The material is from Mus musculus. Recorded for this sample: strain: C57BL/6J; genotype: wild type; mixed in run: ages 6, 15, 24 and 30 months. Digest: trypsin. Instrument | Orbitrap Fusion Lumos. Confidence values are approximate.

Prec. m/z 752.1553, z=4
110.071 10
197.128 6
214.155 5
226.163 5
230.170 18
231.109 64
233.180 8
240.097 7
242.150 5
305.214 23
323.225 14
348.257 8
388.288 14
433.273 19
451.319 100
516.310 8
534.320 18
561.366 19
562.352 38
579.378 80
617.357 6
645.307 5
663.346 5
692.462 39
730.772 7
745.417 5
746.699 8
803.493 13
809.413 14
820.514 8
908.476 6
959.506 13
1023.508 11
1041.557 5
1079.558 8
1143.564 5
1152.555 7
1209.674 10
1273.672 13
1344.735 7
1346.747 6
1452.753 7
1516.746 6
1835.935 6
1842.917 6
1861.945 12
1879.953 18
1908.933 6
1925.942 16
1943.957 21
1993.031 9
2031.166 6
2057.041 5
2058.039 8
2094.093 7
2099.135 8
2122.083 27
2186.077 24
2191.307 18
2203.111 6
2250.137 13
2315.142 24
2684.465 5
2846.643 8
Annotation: y1 451.319, y1(2+) 226.163, y2 579.378, y3 692.462, y4 820.514, b1 433.273, b2 534.320, b4 809.413, b5 908.476, b6 1023.508, b7 1152.555, b8(2+) 645.307, b10 1516.746, b13 1842.917, b14 1943.957, b15 2057.041, b16 2186.077, y2-H2O 561.366, y2-NH3 562.352, y4-NH3 803.493, b2-H2O 516.310, b3-CH4SO 617.357, b3-H2O 663.346, b4-CH4SO 745.417, b6-CH4SO 959.506, b10-CH4SO 1452.753, b14-CH4SO 1879.953, b14-H2O 1925.942, b15-CH4SO 1993.031, b16-CH4SO 2122.083, b17-CH4SO 2250.137, internal QL-CO 214.155, internal QL 242.150, imm. H 110.071, cleaved tag 305.214, b15 isotope 2058.039
Ranked matches:
1. (+304.21)-QTM(+15.99)QVDEHARPQTTLEQLQK(+304.21) [99%]
Formula: C115[13C]14H215N33[15N]4O42S | Calculated mass: 3004.5897 Da | Precursor mass error: +0.8 ppm | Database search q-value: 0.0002 | Protein match: 3-ketoacyl-CoA thiolase, mitochondrial (Acaa2, Q8BWT1) | Organism: Mus musculus | Order not fixed by the main ion series: M3-Q4, A9-R10, P11-T13